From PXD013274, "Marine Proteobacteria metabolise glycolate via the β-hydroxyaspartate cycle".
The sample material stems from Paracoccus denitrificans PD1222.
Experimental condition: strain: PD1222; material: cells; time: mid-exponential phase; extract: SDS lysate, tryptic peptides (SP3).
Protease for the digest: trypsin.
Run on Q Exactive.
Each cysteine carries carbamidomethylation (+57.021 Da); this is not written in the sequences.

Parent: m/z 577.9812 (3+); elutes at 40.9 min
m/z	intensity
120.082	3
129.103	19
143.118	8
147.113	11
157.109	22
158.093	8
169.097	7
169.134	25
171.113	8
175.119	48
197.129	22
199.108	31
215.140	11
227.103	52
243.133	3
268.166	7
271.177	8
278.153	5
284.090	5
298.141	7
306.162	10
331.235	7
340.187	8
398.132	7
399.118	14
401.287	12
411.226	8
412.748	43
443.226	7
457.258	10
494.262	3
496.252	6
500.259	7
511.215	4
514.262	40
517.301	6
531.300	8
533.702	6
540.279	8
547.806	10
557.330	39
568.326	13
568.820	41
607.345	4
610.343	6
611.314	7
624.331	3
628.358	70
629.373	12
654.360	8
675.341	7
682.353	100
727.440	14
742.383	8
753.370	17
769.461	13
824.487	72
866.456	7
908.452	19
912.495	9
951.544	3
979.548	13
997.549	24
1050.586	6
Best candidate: KGDAAAPAPEPVAPELAK 99%
Formula: C77H126N20O25 | Share of listed intensity explained: 58% | Source protein: L-erythro-3-methylmalyl-CoA dehydratase (Pden_0566, A1AZI4) | Residues the ladder does not order: K1-A5, P9-E10, V12-A13, P14-E15, L16-A17
Assigned peaks:
- 147.11: y1 +K
- 331.24: y3 +LA
- 557.33: y5 +PE
- 727.44: y7 +VA
- 824.49: y8 +P
- 412.75: y8 2+
- 1050.59: y10 +PE
- 443.23: b5
- 514.26: b6 +A
- 611.31: b7 +P
- 306.16: b7 2+
- 682.35: b8 +A
- 908.45: b10 +PE
- 129.10: y1-H2O
- 169.10: b2-NH3
- 496.25: b6-H2O
- 654.36: a8
- 143.12: int(VA-CO)
- 169.13: int(PV-CO)
- 171.11: int(VA)
- 197.13: int(PV)
- 199.11: int(PE-CO)
- 215.14: int(EL-CO)
- 227.10: int(PE)
- 243.13: int(EL)
- 268.17: int(PVA)
- 298.14: int(APE)
- 340.19: int(PEL)
- 411.23: int(APEL)
- 494.26: int(PEPVA)
- 607.35: int(PVAPEL)
Probable second peptide in the scan: RPMPAAEILR (2+), giving y1 175.12, y3 401.29, b6 624.33, b7 753.37, y7 769.46, b8 866.46, y9 997.55